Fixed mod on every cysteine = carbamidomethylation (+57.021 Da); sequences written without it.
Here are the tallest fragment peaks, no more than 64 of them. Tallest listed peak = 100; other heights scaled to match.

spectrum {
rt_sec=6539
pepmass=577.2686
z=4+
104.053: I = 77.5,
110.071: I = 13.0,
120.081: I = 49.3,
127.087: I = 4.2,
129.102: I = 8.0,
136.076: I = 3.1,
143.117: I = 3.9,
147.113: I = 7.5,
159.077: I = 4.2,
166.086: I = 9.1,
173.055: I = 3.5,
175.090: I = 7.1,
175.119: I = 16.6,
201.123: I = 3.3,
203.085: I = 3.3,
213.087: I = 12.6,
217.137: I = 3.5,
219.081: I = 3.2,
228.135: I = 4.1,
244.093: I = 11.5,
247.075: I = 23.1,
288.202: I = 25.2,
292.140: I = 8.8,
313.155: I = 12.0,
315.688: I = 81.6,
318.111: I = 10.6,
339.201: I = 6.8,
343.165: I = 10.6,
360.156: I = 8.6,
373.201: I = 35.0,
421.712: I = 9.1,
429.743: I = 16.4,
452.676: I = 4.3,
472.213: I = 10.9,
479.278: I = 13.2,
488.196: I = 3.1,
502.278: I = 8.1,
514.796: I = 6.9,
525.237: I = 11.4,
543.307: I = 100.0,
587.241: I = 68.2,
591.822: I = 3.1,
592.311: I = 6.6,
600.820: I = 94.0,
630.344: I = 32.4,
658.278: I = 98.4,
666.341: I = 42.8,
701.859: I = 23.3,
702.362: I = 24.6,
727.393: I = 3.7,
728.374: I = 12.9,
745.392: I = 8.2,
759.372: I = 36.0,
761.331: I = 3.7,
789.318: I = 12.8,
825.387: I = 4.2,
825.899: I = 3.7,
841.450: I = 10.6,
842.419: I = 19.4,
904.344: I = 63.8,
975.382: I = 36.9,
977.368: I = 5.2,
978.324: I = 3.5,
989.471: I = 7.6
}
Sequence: RDAEDAMDAMDGAVLDGRELR
Confidence: 99%
Other contenders: none
Mods: none | Monoisotopic mass: 2305.0427 Da | Matched intensity: 78% | Bonds covered: 15 of 20 | Source protein: Serine/arginine-rich splicing factor 2 (SRSF2, Q01130) | Protein positions: 66-86 | Precursor neutral mass: 2305.045 Da | Residues whose order the peaks leave open: R1-E4, G17-E19
Peak assignments:
ion	m/z
y10++	543.307
b6	658.278
y11++	600.820
y5++	315.688
imm M	104.053
b5	587.241
b8	904.344
y12++	666.341
b9	975.382
y14++	759.372
y6++	373.201
y2	288.202
y13++ M+1	702.362
y13++	701.859
MD internal	247.075
y1	175.119
y7++	429.743
y8++	479.278
y6-NH3	728.374
b7	789.318
DGA internal	244.093
b4	472.213
DAM internal	318.111
y7-NH3	841.450
y6	745.392
AM-CO internal	175.090
y9++	514.796
y11-NH3++	592.311
b8++	452.676
GAV internal	228.135
DG internal	173.055
AM internal	203.085
MD-CO internal	219.081
b9++	488.196

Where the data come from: Sampled organism(s): Homo sapiens. Experimental condition: method: Q Exactive, LC-MS/MS. Digestion of the proteins employed trypsin. MS2 fragmentation method: HCD.